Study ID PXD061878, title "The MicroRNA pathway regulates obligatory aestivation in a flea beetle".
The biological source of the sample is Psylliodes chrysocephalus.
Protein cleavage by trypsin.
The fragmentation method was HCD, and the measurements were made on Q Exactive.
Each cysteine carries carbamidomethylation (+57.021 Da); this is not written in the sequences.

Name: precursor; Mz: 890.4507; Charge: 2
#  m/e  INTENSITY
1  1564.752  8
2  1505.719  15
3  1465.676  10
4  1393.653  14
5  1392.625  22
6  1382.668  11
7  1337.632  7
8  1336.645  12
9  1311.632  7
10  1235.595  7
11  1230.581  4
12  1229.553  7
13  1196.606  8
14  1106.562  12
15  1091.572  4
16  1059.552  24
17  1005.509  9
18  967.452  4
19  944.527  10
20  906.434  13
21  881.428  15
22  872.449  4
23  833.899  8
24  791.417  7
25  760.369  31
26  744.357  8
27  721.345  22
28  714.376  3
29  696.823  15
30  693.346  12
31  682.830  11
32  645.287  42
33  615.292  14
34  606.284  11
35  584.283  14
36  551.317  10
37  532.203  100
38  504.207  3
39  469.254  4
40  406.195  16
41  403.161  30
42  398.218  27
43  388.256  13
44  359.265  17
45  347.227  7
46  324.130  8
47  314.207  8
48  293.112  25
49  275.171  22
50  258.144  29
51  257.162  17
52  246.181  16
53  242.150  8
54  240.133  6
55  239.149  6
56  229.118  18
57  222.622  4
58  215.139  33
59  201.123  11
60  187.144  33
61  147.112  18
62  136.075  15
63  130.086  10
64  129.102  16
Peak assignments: 147.112 (y1+) | 275.171 (y2+) | 388.256 (y3+) | 551.317 (y4+) | 714.376 (y5+) | 1059.552 (y8+) | 1196.606 (y9+) | 1311.632 (y10+) | 1382.668 (y11+) | 760.369 (y12++) | 833.899 (y13++) | 398.218 (b3+) | 469.254 (b4+) | 584.283 (b5+) | 721.345 (b6+) | 1229.553 (b10+) | 615.292 (b10++) | 1392.625 (b11+) | 696.823 (b11++) | 1505.719 (b12+) | 129.102 (y1-H2O+) | 130.086 (y1-NH3+) | 257.162 (y2-H2O+) | 258.144 (y2-NH3+) | 682.830 (y11-H2O++) | 606.284 (b10-H2O++) | 744.357 (b12-H2O++) | 693.346 (a6+) | 881.428 (parent-H2O++) | 242.150 (internal IQ) | 324.130 (internal HAD) | 136.075 (immonium Y)
ID: IFHADHPFTYYIQK (0.99)
Matched intensity: 48% | Cleavages seen: 11 of 13 | Protein: Serpin domain-containing protein (PSYICH_LOCUS9329, A0A9P0GCA1) | Location: 370-383 | Taxon: Psylliodes chrysocephalus | Measured neutral mass: 1778.887 Da